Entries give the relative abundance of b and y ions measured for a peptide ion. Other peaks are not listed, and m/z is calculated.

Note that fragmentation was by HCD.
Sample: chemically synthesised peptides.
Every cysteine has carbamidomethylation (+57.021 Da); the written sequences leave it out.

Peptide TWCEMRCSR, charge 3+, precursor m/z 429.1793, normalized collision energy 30
<peaks>
> 175.1190, 16% "y1"
> 262.1510, 1% "y2"
> 288.1343, 4% "b2"
> 355.1653, 14% "y5^2"
> 419.6866, 7% "y6^2"
> 422.1816, 4% "y3"
> 499.7019, 100% "y7^2"
> 592.7415, 38% "y8^2"
</peaks>

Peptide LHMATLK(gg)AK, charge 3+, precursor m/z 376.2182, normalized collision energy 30
<peaks>
> 147.1128, 97% "y1"
> 218.1499, 66% "y2"
> 251.1503, 100% "b2"
> 382.1907, 57% "b3"
> 453.2278, 28% "b4"
> 460.2878, 87% "y3"
> 554.2755, 31% "b5"
> 573.3719, 17% "y4"
> 667.3596, 9% "b6"
</peaks>

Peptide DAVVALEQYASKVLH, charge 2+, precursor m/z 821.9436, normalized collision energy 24
<peaks>
> 156.0768, 100% "y1"
> 187.0713, 6% "b2"
> 269.1608, 48% "y2"
> 286.1397, 45% "b3"
> 368.2292, 8% "y3"
> 385.2082, 21% "b4"
> 456.2453, 25% "b5"
> 496.3242, 6% "y4"
> 569.3293, 22% "b6"
> 583.3562, 12% "y5"
> 629.8431, 25% "y11^2"
> 638.3326, 12% "b12^2"
> 654.3933, 14% "y6"
> 679.3774, 36% "y12^2"
> 698.3719, 14% "b7"
> 728.9116, 9% "y13^2"
> 817.4567, 25% "y7"
> 945.5153, 20% "y8"
> 989.4938, 10% "b9"
> 1060.5310, 8% "b10"
> 1074.5579, 37% "y9"
> 1147.5630, 6% "b11"
> 1187.6418, 21% "y10"
> 1258.6790, 25% "y11"
> 1357.7474, 8% "y12"
> 1374.7263, 25% "b13"
> 1487.8104, 19% "b14"
</peaks>

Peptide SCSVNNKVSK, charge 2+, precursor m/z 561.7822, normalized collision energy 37
<peaks>
> 147.1128, 68% "y1"
> 234.1448, 67% "y2"
> 248.0699, 100% "b2"
> 333.2133, 28% "y3"
> 335.1020, 24% "b3"
> 438.2509, 13% "y8^2"
> 461.3082, 15% "y4"
> 518.2662, 19% "y9^2"
> 575.3511, 18% "y5"
> 689.3940, 58% "y6"
> 788.4625, 35% "y7"
> 790.3512, 10% "b7"
> 875.4945, 93% "y8"
> 889.4196, 15% "b8"
</peaks>

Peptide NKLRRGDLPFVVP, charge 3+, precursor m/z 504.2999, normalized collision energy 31
<peaks>
> 116.0706, 56% "y1"
> 215.1390, 6% "y2"
> 420.7436, 11% "b7^2"
> 477.2856, 5% "b8^2"
> 525.8120, 2% "b9^2"
> 599.3462, 47% "b10^2"
> 634.8773, 66% "y11^2"
> 648.8804, 100% "b11^2"
> 698.4146, 43% "b12^2"
> 698.9248, 33% "y12^2"
> 840.4799, 1% "b7"
</peaks>